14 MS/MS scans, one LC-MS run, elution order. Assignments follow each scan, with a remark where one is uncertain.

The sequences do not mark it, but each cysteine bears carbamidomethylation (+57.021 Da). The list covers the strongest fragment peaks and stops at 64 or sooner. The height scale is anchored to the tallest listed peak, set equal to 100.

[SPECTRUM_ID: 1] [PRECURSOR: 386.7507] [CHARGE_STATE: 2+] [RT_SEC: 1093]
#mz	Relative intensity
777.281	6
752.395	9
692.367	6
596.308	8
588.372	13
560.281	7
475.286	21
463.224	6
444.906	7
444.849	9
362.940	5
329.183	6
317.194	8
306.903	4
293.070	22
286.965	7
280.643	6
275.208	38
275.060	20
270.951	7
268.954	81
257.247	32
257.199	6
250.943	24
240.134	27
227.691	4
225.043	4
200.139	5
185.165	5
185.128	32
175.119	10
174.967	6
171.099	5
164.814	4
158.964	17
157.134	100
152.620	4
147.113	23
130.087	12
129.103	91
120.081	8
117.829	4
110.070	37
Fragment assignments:
147.11 → y1
275.21 → y2
475.29 → y4
588.37 → y5
185.13 → b2
129.10 → y1-H2O
130.09 → y1-NH3
257.20 → y2-H2O
157.13 → a2
329.18 → int(AEK)
Leading candidate: ALLAEKK (confidence 60%)
Observed mass: 771.487 Da

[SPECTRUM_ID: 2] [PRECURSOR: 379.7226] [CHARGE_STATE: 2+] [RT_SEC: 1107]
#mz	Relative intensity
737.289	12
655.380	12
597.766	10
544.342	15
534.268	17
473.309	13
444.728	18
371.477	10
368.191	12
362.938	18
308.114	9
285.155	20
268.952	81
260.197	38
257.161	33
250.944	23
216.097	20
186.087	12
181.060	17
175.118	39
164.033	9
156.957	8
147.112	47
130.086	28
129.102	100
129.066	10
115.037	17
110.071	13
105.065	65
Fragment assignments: none
Leading candidate: unassigned
Observed mass: 757.431 Da

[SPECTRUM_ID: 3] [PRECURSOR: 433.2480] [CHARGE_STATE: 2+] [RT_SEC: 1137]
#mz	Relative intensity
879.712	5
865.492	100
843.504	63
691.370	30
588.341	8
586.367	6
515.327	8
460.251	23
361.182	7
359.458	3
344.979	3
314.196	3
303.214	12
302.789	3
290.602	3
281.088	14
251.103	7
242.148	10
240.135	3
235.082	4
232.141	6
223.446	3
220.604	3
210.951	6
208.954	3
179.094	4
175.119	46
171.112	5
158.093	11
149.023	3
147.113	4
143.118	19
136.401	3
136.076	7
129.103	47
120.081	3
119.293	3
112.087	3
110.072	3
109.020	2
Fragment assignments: none
Leading candidate: no confident match
Observed mass: 864.481 Da

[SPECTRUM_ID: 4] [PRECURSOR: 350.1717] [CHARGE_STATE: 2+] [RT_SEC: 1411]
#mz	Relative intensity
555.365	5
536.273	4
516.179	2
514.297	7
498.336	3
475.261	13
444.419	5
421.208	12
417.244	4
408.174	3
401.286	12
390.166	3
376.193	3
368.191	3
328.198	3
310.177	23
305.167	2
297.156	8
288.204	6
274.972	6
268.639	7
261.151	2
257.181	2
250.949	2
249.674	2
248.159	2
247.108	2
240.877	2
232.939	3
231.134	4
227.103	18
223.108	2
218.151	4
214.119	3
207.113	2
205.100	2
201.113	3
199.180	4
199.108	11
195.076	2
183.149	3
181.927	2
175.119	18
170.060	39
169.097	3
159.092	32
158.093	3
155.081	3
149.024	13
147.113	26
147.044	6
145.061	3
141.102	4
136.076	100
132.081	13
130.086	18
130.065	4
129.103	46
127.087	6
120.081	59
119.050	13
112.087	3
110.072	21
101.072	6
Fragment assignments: none
Leading candidate: unidentified
Observed mass: 698.329 Da

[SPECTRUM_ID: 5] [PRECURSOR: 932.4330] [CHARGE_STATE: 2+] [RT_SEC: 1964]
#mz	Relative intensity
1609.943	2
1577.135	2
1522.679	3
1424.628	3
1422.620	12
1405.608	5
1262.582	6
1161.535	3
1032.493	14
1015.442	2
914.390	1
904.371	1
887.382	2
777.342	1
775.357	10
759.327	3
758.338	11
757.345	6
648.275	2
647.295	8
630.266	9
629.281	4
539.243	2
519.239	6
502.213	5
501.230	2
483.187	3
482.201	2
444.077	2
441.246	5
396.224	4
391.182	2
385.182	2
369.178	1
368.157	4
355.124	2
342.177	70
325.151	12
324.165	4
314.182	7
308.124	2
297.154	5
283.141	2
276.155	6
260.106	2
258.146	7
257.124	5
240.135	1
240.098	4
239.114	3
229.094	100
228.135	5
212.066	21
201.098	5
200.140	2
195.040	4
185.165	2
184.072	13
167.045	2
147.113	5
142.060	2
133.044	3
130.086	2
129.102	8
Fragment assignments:
147.11 → y1
276.16 → y2
391.18 → y3
519.24 → y4
647.30 → y5
775.36 → y6
1032.49 → y9
1161.54 → y10
1262.58 → y11
1422.62 → y12
229.09 → b2
342.18 → b3
441.25 → b4
129.10 → y1-H2O
130.09 → y1-NH3
258.15 → y2-H2O
501.23 → y4-H2O
502.21 → y4-NH3
629.28 → y5-H2O
630.27 → y5-NH3
757.35 → y6-H2O
758.34 → y6-NH3
212.07 → b2-NH3
324.17 → b3-H2O
325.15 → b3-NH3
201.10 → a2
314.18 → a3
200.14 → int(NL-CO)
228.14 → int(NL)
257.12 → int(QQ)
260.11 → int(VC)
385.18 → int(QQQ)
133.04 → imm(C(cam))
Leading candidate: NNLVCTETGVQQQDEK via the M+1 peak (confidence 90%)
Modified residues: only the fixed ones | Bonds covered: 12 of 15 | Observed mass: 1862.851 Da (M+1 peak) | Order taken from the database: T8-V10

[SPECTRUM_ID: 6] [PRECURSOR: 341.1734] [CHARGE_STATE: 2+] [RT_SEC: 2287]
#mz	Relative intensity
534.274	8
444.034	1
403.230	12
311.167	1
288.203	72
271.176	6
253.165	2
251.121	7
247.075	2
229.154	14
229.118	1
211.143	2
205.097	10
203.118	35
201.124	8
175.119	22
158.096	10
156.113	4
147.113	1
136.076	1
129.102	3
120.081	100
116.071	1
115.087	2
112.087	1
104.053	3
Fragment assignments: none
Leading candidate: unidentified
Observed mass: 680.332 Da

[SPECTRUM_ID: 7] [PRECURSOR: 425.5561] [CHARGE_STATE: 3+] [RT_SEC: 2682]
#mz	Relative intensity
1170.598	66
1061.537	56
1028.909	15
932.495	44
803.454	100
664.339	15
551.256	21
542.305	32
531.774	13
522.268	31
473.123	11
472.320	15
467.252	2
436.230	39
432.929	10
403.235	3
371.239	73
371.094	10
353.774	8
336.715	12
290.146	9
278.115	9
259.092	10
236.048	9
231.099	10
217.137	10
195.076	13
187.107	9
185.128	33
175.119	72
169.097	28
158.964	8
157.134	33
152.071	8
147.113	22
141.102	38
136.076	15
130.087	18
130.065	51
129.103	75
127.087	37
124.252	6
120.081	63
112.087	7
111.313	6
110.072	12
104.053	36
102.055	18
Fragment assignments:
175.12 → y1
290.15 → y2
803.45 → y6
932.50 → y7
1061.54 → y8
542.31 → y4-NH3
522.27 → y8-H2O++
102.06 → imm(E)
104.05 → imm(M)
112.09 → imm(R-NH3)
Leading candidate: NVEEMILRDR (confidence 95%)
Modified residues: none | Bonds covered: 5 of 9 | Protein: Beta-galactosidase (lacZ, A0A0B7GXG2) | Observed mass: 1273.646 Da | Order taken from the database: N1-V2, M5-R8

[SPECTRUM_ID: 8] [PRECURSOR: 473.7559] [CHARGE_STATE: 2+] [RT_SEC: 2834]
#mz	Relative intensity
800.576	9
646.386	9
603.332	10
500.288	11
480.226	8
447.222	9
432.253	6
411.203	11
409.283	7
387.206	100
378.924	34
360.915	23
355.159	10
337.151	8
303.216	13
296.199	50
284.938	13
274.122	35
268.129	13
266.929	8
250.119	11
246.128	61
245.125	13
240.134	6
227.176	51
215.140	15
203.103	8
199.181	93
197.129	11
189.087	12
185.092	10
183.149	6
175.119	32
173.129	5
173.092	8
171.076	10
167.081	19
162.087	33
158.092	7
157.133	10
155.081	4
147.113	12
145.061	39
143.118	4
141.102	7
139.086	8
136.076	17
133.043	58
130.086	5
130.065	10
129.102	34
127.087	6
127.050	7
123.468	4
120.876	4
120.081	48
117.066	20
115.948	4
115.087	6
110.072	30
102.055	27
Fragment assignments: none
Leading candidate: unidentified
Observed mass: 945.497 Da

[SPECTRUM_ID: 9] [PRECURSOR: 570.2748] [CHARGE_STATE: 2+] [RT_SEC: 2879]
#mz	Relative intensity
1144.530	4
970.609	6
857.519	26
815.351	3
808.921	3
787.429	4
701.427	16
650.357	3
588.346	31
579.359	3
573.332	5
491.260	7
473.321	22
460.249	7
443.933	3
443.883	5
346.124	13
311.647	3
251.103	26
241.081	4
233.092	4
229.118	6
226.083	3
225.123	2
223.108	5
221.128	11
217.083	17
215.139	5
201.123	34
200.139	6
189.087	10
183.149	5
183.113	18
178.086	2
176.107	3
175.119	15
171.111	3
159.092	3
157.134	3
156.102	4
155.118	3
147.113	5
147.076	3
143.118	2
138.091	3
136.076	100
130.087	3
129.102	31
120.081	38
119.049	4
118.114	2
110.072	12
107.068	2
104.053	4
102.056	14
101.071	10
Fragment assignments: none
Leading candidate: no confident match
Observed mass: 1138.535 Da
Seems to contain ions of: EVYSEEIGVLDGIRK [z=3] - y1 147.11, b2 229.12, y4 473.32, y5 588.35, y6 701.43, y8 857.52, y9 970.61

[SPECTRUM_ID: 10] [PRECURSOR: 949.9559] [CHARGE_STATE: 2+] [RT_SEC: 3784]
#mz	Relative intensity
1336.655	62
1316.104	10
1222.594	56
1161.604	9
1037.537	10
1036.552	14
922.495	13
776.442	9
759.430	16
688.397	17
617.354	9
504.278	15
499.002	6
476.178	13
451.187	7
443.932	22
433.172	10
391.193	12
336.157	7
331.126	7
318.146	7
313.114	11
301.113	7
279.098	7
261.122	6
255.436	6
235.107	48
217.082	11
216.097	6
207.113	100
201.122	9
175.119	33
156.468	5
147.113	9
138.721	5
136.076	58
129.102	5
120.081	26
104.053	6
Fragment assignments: none
Leading candidate: no peptide assigned
Observed mass: 1897.897 Da

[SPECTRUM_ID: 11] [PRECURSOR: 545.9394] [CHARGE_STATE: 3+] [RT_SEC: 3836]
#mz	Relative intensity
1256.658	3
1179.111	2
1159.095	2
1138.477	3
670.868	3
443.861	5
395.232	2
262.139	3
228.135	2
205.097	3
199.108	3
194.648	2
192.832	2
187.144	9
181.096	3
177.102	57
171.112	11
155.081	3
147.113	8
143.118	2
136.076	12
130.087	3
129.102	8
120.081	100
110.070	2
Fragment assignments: none
Leading candidate: no confident match
Observed mass: 1634.796 Da

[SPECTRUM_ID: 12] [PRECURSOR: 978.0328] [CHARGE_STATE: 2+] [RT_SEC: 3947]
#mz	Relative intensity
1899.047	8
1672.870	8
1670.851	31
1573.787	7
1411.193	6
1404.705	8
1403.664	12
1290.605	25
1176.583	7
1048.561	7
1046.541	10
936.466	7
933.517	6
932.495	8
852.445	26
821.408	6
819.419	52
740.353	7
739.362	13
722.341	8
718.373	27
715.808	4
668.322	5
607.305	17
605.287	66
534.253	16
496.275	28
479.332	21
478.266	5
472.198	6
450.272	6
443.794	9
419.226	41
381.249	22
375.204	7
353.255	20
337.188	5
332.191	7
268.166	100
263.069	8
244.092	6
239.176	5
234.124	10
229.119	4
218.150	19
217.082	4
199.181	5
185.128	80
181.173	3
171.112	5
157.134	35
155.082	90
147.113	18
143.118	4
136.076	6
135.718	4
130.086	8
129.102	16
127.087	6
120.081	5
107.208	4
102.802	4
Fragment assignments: none
Leading candidate: no reliable match
Observed mass: 1954.051 Da
Seems to contain ions of: LAVPGLLDENITIADSNAK [z=2] - y1 147.11, b2 185.13, y2 218.15, y3 332.19, b4 381.25, y4 419.23, y5 534.25, y6 605.29, y7 718.37, y8 819.42, y10 1046.54, y16 1670.85

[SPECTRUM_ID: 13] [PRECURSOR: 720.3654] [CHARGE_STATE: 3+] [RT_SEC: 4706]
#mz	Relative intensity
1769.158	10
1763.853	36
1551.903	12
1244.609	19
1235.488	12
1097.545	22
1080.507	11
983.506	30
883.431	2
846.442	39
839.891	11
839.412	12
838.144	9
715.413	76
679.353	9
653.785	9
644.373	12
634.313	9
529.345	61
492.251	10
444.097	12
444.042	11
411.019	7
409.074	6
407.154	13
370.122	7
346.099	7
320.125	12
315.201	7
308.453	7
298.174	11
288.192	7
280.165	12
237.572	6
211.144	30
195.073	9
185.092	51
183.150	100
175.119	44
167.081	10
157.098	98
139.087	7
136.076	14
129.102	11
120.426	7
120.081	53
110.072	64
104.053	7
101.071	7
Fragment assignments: none
Leading candidate: no peptide assigned
Observed mass: 2158.074 Da

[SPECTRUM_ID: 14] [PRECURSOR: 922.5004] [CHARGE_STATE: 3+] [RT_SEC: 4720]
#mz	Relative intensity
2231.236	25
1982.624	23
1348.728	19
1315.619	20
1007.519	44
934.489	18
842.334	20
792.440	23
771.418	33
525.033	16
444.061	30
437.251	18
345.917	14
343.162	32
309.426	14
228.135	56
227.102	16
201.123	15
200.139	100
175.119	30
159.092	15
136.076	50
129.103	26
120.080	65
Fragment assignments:
175.12 → y1
437.25 → y3
792.44 → y6
1007.52 → y8
228.14 → b2
343.16 → b3
771.42 → b14-NH3++
200.14 → a2
201.12 → int(VT)
120.08 → imm(F)
136.08 → imm(Y)
Leading candidate: NIDVTFTKDVIQALSLNTQQVYVR (confidence 90%)
Modified residues: none | Bonds covered: 6 of 23 | Protein: PilZ domain-containing protein (FUT82_13145, A0A0B7GVR4) | Observed mass: 2764.479 Da | Order taken from the database: N1-I2, V4-L16, N17-T18, Q19-V21, Y22-V23

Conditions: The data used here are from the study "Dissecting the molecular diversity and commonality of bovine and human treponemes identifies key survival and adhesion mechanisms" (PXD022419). Sample details: material: cell pellet. Protease used: trypsin. For these measurements the instrument was Q Exactive.